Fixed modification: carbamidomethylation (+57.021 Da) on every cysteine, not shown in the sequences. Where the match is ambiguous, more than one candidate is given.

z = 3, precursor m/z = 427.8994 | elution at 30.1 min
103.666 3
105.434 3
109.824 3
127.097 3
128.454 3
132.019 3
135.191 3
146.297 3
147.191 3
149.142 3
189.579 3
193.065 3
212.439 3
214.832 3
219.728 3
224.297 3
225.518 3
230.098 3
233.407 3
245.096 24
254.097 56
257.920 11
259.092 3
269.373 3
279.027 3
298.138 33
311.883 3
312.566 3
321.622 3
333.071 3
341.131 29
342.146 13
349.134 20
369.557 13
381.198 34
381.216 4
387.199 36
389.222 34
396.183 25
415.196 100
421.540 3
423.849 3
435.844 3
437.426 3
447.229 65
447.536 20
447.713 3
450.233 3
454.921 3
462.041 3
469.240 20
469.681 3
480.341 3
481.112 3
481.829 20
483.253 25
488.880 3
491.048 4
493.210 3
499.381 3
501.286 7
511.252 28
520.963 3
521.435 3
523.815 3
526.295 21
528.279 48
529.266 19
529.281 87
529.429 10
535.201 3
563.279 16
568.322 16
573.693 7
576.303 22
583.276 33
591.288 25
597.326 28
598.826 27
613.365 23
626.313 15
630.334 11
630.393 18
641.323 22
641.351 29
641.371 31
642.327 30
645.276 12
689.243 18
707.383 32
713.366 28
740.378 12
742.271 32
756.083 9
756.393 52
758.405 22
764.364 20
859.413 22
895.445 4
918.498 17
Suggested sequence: REELLDHLEK
Reliability: 90%
Formula: C55H92N16O19 | Error: +3.0 ppm | Intensity explained: 27% | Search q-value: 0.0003 | From protein: Tropomodulin-1 (TMOD1, P28289) | Location: 64-73 | Protein's organism: Homo sapiens | Precursor neutral mass: 1280.676 Da
Interpreted peaks: 526.295 y4+, 641.323 y5+, 415.196 b3+, 528.279 b4+, 641.371 b5+, 756.393 b6+, 447.229 b7++, 511.252 b4-NH3+, 387.199 a3+, 613.365 a5+

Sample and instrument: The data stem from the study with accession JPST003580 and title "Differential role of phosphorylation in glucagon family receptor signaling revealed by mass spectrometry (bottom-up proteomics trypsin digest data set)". Sample from Homo sapiens. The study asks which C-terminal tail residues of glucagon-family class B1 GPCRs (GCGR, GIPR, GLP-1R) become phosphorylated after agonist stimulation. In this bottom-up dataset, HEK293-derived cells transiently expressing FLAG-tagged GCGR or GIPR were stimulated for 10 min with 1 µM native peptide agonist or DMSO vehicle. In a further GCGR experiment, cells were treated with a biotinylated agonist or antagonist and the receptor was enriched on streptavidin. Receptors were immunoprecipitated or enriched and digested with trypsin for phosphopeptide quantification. The sample: strain: FreeStyle 293-F; material: cells; treatment: vehicle (DMSO); time: 10 min. Proteins were cut into peptides with trypsin.